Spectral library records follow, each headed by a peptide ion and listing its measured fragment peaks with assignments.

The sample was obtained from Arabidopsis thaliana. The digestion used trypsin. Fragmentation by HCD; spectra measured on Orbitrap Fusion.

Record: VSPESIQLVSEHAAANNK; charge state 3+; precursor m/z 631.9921
mz 110.071 abund 13 <imm(H)>
mz 129.102 abund 17 <y1-H2O>
mz 159.112 abund 32 <a2>
mz 181.637 abund 12
mz 187.107 abund 30 <b2>
mz 199.108 abund 45 <internal-PE-CO>
mz 227.102 abund 49 <internal-PE>
mz 242.150 abund 12 <internal-IQ>
mz 261.155 abund 12 <y2>
mz 276.102 abund 13
mz 296.125 abund 12 <internal-SPE-H2O>
mz 314.134 abund 33 <internal-SPE>
mz 329.183 abund 18 <internal-SIQ>
mz 347.139 abund 36
mz 363.189 abund 14 <y7²⁺>
mz 375.201 abund 12 <y3>
mz 446.235 abund 16 <y4>
mz 517.274 abund 28 <y5>
mz 555.280 abund 17 <internal-PESIQ>
mz 563.958 abund 12
mz 564.290 abund 21
mz 569.961 abund 64 <y16³⁺>
mz 570.295 abund 100 <y16³⁺ iso1>
mz 577.300 abund 17 <y11²⁺>
mz 588.311 abund 27 <y6>
mz 641.328 abund 17 <y12²⁺>
mz 668.364 abund 17 <internal-PESIQL>
mz 697.872 abund 15 <y13²⁺>
mz 698.376 abund 15 <y13²⁺ iso1>
mz 725.369 abund 27 <y7>
mz 741.391 abund 45
mz 741.890 abund 53
mz 797.406 abund 13
mz 805.909 abund 22 <y15²⁺>
mz 806.413 abund 29 <y15²⁺ iso1>
mz 845.932 abund 13 <y16-NH3²⁺>
mz 854.435 abund 33 <y16²⁺>
mz 941.444 abund 53 <y9>
mz 1040.508 abund 30 <y10>
mz 1153.599 abund 18 <y11>
Assignment confidence: near certain, 99%

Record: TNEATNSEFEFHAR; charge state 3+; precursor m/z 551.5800
mz 102.055 abund 16 <imm(E)>
mz 113.034 abund 10
mz 120.080 abund 27 <imm(F)>
mz 129.065 abund 30
mz 171.076 abund 26
mz 173.092 abund 21 <internal-AT>
mz 175.119 abund 21 <y1>
mz 181.060 abund 17
mz 181.637 abund 21
mz 188.104 abund 16 <a2>
mz 192.110 abund 10 <y3²⁺>
mz 198.087 abund 14 <b2-H2O>
mz 199.071 abund 29 <b2-NH3>
mz 201.086 abund 9 <internal-EA>
mz 216.097 abund 100 <b2>
mz 244.094 abund 12 <internal-NE>
mz 246.156 abund 42 <y2>
mz 315.134 abund 9
mz 328.114 abund 36 <b3-NH3>
mz 345.141 abund 19 <b3>
mz 353.145 abund 16
mz 371.157 abund 19
mz 383.216 abund 40 <y3>
mz 387.732 abund 12
mz 399.153 abund 10 <b4-NH3>
mz 403.701 abund 16 <y6²⁺>
mz 485.205 abund 9
mz 511.739 abund 15 <y8²⁺>
mz 530.284 abund 76 <y4>
mz 560.749 abund 13
mz 568.762 abund 13 <y9²⁺>
mz 610.775 abund 17 <y10-NH3²⁺>
mz 619.280 abund 16 <y10²⁺>
mz 647.333 abund 10
mz 659.326 abund 58 <y5>
mz 710.811 abund 16 <y12-NH3²⁺>
mz 806.395 abund 96 <y6>
mz 935.438 abund 37 <y7>
mz 1022.469 abund 41 <y8>
mz 1136.502 abund 22 <y9>
Assignment confidence: near certain, 99%

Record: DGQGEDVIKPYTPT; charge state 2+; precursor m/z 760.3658
mz 101.070 abund 9 <imm(Q)>
mz 129.102 abund 8
mz 172.071 abund 5
mz 173.055 abund 9 <b2>
mz 181.632 abund 6
mz 186.087 abund 5 <internal-GQ>
mz 190.082 abund 10
mz 199.108 abund 7 <y2-H2O>
mz 217.118 abund 100 <y2>
mz 261.123 abund 7 <internal-PY>
mz 271.104 abund 5
mz 301.114 abund 10 <b3>
mz 302.098 abund 7 <internal-GED>
mz 318.166 abund 11 <y3>
mz 358.136 abund 6 <b4>
mz 362.172 abund 23 <internal-PYT>
mz 383.112 abund 5
mz 401.168 abund 8 <internal-GEDV>
mz 452.141 abund 5
mz 472.256 abund 9
mz 490.267 abund 19 <internal-KPYT>
mz 514.251 abund 7
mz 560.274 abund 6 <y5-H2O>
mz 578.284 abund 17 <y5>
mz 584.197 abund 7 <b6-H2O>
mz 602.208 abund 6 <b6>
mz 666.242 abund 5
mz 683.265 abund 10 <b7-H2O>
mz 684.251 abund 6 <b7-NH3>
mz 688.370 abund 7 <y6-H2O>
mz 701.277 abund 14 <b7>
mz 706.379 abund 23 <y6>
mz 796.351 abund 6 <b8-H2O>
mz 814.362 abund 7 <b8>
mz 819.464 abund 10 <y7>
mz 1003.511 abund 5
mz 1033.557 abund 8 <y9>
mz 1219.625 abund 9 <y11>
mz 1285.602 abund 6 <b12-H2O>
mz 1303.624 abund 7 <b12>
Assignment confidence: near certain, 99%

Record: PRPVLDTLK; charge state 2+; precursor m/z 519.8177
mz 84.081 abund 38 <imm(K-NH3)>
mz 86.096 abund 86 <imm(L/I)>
mz 117.102 abund 21
mz 120.081 abund 8
mz 129.102 abund 57 <y1-H2O>
mz 130.086 abund 51 <y1-NH3>
mz 147.113 abund 87 <y1>
mz 185.103 abund 12
mz 199.181 abund 10
mz 211.107 abund 13
mz 215.138 abund 8 <internal-TL>
mz 228.134 abund 22
mz 254.161 abund 43 <b2>
mz 260.197 abund 18 <y2>
mz 294.181 abund 13
mz 339.701 abund 18 <b6²⁺>
mz 361.245 abund 34 <y3>
mz 381.220 abund 16 <b7-H2O²⁺>
mz 390.224 abund 22 <b7²⁺>
mz 450.281 abund 10 <b4>
mz 461.210 abund 21
mz 463.207 abund 9
mz 510.813 abund 25 <precursor-H2O²⁺>
mz 511.306 abund 11 <precursor-NH3²⁺>
mz 551.281 abund 11
mz 563.364 abund 10 <b5>
mz 678.391 abund 100 <b6>
mz 680.322 abund 14
mz 735.419 abund 13
mz 751.444 abund 8 <a7>
mz 761.427 abund 40 <b7-H2O>
mz 779.439 abund 72 <b7>
mz 785.476 abund 35 <y7>
mz 796.387 abund 10
mz 811.362 abund 56
mz 812.351 abund 12
mz 848.498 abund 10
mz 864.528 abund 40 <a8>
mz 892.522 abund 50 <b8>
mz 922.395 abund 11
Assignment confidence: near certain, 99%

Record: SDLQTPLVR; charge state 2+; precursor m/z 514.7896
mz 84.044 abund 11 <imm(Q-NH3)>
mz 86.096 abund 100 <imm(L/I)>
mz 101.071 abund 12 <imm(Q)>
mz 113.070 abund 15
mz 120.080 abund 19
mz 129.102 abund 10
mz 131.118 abund 8
mz 136.075 abund 22
mz 143.117 abund 7
mz 147.113 abund 8
mz 157.060 abund 12
mz 175.071 abund 11 <a2>
mz 175.118 abund 24 <y1>
mz 181.634 abund 12
mz 187.144 abund 11
mz 201.123 abund 10
mz 203.066 abund 18 <b2>
mz 242.150 abund 15 <internal-LQ>
mz 242.666 abund 8 <y4²⁺>
mz 316.154 abund 8 <b3>
mz 333.177 abund 8
mz 347.205 abund 14
mz 433.175 abund 10
mz 467.299 abund 6 <y4-NH3>
mz 484.324 abund 72 <y4>
mz 494.275 abund 13
mz 505.762 abund 11
mz 541.345 abund 16
mz 585.373 abund 85 <y5>
mz 585.467 abund 7
mz 630.253 abund 8
mz 643.398 abund 9
mz 695.417 abund 18 <y6-H2O>
mz 696.404 abund 17 <y6-NH3>
mz 710.295 abund 8
mz 713.305 abund 6
mz 713.430 abund 62 <y6>
mz 826.515 abund 17 <y7>
mz 841.333 abund 9
mz 927.382 abund 12
Assignment confidence: near certain, 99%